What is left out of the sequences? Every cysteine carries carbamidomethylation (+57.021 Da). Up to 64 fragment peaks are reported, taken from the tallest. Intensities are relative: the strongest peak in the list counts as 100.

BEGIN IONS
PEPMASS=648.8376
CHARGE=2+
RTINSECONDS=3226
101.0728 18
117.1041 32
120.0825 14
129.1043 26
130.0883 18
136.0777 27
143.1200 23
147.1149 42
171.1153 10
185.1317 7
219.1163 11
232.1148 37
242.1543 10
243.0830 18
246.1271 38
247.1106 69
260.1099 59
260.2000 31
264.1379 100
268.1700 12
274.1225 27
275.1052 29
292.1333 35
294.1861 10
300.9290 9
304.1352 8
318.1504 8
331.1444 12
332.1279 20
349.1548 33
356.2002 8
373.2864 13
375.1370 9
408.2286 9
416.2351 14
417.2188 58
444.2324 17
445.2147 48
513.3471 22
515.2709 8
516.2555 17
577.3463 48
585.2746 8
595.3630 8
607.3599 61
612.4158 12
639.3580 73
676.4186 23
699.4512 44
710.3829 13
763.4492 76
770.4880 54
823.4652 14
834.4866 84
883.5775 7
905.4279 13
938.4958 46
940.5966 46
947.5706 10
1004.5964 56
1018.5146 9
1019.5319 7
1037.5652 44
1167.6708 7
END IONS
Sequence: VCVDIDSTLFK 99%
Chemical formula: C57H93N13O19S | Monoisotopic mass: 1295.6431 Da
Peaks accounted for:
| m/z | ion |
|---|---|
| 120.0825 | Imm-F |
| 129.1043 | y_1-H2O+ |
| 130.0883 | y_1-NH3+ |
| 147.1149 | y_1+ |
| 232.1148 | a_2+ |
| 260.1099 | b_2+ |
| 294.1861 | y_2+ |
| 577.3463 | y_5-H2O+ |
| 710.3829 | y_6+ |
| 823.4652 | y_7+ |
| 938.4958 | y_8+ |
| 1037.5652 | y_9+ |

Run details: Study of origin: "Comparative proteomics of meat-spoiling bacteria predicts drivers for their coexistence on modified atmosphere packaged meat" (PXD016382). Recorded for this sample: material: bacterial cells; medium: meat simulation medium; time: exponential growth phase. Protease: trypsin. Fragmentation by HCD; spectra measured on Q Exactive HF-X.